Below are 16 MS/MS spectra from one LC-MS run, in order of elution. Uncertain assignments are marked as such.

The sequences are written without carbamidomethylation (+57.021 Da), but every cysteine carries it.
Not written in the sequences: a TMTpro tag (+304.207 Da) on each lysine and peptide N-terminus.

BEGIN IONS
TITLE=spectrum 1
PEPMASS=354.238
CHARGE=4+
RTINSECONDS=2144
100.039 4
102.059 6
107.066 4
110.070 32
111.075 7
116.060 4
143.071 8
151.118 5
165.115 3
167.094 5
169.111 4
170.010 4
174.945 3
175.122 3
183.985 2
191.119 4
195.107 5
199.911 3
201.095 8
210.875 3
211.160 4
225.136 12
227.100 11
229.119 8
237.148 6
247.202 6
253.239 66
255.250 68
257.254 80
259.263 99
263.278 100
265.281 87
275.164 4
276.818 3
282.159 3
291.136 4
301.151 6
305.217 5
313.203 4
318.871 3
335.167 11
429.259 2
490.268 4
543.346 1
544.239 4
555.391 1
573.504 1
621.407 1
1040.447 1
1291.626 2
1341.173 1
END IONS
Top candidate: unknown

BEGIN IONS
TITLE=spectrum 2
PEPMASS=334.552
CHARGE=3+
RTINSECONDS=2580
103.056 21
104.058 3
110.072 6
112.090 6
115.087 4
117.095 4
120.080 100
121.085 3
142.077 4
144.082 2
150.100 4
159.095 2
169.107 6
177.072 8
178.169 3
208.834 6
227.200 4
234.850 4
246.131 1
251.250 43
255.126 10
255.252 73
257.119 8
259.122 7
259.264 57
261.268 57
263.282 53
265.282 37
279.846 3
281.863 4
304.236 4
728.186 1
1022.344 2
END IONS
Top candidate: no reliable match

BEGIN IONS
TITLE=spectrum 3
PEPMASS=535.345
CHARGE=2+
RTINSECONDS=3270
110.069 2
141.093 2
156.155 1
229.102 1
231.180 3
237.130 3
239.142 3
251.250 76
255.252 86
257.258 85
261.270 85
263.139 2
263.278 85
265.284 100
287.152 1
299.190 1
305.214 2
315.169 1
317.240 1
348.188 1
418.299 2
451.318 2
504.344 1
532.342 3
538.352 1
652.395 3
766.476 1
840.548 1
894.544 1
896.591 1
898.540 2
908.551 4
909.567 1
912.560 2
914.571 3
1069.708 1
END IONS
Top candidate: unknown

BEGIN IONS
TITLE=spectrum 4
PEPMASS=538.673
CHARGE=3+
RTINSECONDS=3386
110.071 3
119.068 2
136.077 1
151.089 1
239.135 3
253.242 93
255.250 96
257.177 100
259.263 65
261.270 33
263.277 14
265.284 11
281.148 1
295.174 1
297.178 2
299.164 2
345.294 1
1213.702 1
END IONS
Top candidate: not identified

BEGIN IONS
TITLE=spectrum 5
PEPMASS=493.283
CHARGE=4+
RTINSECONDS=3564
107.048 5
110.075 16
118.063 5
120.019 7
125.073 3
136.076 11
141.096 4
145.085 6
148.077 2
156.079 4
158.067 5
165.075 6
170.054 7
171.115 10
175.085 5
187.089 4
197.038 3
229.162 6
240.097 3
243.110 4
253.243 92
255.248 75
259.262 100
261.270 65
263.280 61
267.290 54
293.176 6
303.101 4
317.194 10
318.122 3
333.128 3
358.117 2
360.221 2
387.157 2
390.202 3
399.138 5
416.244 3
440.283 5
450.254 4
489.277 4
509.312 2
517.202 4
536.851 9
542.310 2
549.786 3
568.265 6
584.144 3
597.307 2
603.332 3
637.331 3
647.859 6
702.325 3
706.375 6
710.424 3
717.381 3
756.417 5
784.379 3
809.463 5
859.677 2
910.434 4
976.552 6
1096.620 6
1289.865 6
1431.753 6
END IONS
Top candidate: not identified

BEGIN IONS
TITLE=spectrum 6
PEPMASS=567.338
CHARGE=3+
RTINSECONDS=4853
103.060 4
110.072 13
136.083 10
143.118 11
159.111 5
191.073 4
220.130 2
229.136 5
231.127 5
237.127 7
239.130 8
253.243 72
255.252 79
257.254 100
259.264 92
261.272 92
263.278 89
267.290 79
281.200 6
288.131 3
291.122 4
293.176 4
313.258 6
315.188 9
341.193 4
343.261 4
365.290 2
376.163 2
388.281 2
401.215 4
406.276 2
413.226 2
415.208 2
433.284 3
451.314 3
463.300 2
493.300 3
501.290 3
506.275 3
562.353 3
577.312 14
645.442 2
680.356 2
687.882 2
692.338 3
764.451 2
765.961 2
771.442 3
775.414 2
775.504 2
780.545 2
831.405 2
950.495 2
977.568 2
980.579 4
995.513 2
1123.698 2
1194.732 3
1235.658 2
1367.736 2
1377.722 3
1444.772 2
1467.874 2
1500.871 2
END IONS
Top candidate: KAVTDAIMSR
Match probability: 50%
Assigned peaks:
376.16	y3-NH3
506.28	y4
562.35	b5++
577.31	y5
692.34	y6
1123.70	b5
1194.73	b6

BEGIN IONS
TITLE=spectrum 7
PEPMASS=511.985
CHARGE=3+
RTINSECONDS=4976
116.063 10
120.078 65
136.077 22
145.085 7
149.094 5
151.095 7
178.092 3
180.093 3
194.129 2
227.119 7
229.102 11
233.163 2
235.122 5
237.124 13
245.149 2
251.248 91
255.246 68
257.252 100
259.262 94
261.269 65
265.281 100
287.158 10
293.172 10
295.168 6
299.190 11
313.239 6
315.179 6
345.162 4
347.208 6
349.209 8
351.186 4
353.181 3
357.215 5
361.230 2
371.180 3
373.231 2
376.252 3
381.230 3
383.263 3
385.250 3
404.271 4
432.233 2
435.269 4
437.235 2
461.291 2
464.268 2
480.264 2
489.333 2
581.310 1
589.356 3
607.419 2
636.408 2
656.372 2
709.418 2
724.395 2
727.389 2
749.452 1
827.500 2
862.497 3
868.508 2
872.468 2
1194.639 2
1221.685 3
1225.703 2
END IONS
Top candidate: AIFAGYKR
Match probability: 30%
Assigned peaks:
120.08	F immonium
136.08	Y immonium
349.21	y6+++
376.25	b1
489.33	b2
607.42	y2
636.41	b3
827.50	y4

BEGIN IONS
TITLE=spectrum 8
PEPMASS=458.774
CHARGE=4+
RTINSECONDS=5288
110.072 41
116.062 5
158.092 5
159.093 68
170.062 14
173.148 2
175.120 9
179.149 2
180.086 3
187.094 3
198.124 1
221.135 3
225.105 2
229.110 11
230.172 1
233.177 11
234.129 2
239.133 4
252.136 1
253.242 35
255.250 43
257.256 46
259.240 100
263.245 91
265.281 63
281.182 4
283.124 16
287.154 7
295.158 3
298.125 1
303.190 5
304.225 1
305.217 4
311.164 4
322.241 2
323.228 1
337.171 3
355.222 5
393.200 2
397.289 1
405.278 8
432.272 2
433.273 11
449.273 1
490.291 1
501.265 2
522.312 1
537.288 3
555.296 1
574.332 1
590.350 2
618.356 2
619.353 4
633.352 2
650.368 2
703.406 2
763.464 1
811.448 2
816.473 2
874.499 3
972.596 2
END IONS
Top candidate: unknown

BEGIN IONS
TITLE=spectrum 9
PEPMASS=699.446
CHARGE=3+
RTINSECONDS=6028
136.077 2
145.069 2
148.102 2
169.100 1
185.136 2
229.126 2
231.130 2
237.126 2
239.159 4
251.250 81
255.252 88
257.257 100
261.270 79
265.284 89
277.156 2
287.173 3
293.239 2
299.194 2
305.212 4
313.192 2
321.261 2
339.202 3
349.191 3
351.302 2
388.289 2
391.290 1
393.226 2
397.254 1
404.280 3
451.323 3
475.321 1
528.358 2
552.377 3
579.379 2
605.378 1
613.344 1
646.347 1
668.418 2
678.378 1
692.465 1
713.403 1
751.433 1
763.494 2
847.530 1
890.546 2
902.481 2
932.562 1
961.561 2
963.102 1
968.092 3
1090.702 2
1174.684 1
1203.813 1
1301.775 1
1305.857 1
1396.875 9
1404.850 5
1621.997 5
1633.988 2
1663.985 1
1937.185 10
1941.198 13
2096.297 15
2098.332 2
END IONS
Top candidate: VAPSKLEALQK
Match probability: 70%
Assigned peaks:
305.21	intact tag
404.28	b1
451.32	y1
475.32	b2
579.38	y2
692.47	y3
763.49	y4
1404.85	b8
1622.00	y9

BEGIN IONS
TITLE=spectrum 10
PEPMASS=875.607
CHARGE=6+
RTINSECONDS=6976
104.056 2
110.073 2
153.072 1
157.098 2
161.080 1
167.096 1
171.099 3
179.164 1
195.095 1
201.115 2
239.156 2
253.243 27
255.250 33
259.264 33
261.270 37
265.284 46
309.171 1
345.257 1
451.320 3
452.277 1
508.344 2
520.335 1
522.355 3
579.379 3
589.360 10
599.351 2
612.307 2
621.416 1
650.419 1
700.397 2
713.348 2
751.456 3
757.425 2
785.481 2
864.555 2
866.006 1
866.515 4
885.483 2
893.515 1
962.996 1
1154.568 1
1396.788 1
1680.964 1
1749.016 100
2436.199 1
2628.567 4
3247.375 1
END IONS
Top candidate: unassigned
Some peaks fit a peptide that may have been co-isolated: FFTGQITAAGK [z=2] - y1 451.32, y2 508.34, y3 579.38, b2 599.35, y4 650.42, b3 700.40, b4 757.43, b5 885.48

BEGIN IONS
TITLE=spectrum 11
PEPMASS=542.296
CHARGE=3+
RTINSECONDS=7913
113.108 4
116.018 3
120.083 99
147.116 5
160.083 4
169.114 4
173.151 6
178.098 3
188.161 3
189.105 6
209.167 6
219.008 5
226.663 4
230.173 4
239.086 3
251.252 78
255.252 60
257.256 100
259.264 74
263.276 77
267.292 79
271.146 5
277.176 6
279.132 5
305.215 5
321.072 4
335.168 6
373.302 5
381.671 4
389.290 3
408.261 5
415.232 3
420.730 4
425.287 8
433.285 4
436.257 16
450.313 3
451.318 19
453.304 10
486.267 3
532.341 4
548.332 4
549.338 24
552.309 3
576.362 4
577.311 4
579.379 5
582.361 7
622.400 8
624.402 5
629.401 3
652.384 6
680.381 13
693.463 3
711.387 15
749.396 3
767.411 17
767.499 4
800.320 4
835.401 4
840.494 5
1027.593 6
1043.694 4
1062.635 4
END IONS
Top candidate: MIMSFEMK
Match probability: 85%
Modifications: only the fixed ones
Chemical formula: C60[13C]14H123N11[15N]4O18S3
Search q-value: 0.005
Assigned peaks:
120.08	F immonium
305.22	intact tag
408.26	a1
420.73	y4-H2O++
436.26	b1
451.32	y1
549.34	b2
582.36	y2
652.38	a3
680.38	b3
749.40	b4-H2O
767.41	b4

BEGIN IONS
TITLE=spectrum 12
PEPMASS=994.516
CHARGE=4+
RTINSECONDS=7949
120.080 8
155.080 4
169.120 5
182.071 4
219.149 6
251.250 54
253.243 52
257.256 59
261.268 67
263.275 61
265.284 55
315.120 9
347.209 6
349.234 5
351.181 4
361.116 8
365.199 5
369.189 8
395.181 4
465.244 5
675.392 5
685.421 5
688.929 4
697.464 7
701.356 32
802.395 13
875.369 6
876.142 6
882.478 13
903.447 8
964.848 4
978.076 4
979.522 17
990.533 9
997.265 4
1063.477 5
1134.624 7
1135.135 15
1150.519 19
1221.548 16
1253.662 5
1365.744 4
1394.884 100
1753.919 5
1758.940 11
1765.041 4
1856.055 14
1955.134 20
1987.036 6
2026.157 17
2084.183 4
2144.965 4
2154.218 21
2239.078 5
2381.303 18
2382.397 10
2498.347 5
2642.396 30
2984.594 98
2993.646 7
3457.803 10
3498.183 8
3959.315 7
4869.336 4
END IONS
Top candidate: not identified

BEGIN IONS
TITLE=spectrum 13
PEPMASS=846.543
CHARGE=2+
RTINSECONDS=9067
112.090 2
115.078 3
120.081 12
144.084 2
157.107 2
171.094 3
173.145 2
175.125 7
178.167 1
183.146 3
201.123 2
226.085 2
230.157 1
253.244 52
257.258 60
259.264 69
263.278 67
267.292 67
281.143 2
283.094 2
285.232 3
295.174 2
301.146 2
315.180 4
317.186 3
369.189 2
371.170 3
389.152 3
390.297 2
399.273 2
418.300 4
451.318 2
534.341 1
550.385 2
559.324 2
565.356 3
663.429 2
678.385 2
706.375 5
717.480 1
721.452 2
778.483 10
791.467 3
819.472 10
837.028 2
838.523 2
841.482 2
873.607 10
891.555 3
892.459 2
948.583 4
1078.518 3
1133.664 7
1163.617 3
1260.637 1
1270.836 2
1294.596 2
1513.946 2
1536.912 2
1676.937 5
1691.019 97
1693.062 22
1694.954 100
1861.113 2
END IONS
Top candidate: no confident match

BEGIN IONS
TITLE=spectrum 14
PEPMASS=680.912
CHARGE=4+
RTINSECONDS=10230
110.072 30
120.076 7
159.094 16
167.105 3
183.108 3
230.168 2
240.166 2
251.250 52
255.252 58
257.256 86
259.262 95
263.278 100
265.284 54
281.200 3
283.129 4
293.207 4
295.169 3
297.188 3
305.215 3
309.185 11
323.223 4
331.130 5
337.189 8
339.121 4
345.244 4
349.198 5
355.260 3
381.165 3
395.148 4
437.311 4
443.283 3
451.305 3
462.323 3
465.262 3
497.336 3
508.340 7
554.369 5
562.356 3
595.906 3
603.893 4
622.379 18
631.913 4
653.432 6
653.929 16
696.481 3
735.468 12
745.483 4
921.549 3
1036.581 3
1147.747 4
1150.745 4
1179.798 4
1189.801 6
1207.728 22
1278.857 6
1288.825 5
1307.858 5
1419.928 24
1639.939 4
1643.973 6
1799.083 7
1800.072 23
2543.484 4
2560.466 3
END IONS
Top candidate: unidentified

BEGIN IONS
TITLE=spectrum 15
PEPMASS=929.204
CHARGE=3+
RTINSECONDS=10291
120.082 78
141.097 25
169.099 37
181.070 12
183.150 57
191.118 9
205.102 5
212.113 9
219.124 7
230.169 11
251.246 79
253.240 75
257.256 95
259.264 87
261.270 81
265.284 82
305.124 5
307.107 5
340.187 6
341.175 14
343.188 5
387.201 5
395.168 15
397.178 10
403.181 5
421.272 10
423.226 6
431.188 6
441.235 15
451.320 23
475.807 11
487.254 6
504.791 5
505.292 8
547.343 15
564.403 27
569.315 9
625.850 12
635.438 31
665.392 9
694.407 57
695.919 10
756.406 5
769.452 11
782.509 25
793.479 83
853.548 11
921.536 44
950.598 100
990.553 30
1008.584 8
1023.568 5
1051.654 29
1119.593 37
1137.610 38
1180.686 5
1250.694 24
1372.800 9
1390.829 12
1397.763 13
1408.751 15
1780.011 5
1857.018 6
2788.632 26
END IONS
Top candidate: no peptide assigned

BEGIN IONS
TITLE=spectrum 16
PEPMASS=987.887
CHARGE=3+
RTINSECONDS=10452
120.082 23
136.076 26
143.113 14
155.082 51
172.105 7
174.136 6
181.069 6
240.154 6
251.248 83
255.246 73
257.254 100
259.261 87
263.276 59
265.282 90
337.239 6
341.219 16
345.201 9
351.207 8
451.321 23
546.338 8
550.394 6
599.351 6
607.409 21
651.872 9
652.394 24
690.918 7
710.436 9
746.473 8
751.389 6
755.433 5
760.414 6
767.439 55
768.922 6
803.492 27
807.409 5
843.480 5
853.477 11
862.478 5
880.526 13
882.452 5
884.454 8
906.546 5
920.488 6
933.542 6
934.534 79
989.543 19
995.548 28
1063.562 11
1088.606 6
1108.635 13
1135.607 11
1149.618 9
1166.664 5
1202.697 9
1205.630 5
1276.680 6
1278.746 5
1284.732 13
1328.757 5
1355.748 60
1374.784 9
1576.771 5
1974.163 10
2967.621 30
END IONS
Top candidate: unidentified

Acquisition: Taxon: Cricetulus griseus. Conditions of this sample: run type: fraction series; strain: CHO-K1 GS; material: cells; extract: tryptic peptides, high pH reversed-phase fraction; fraction: fraction 4. The digesting enzyme was trypsin. Run on timsTOF Pro.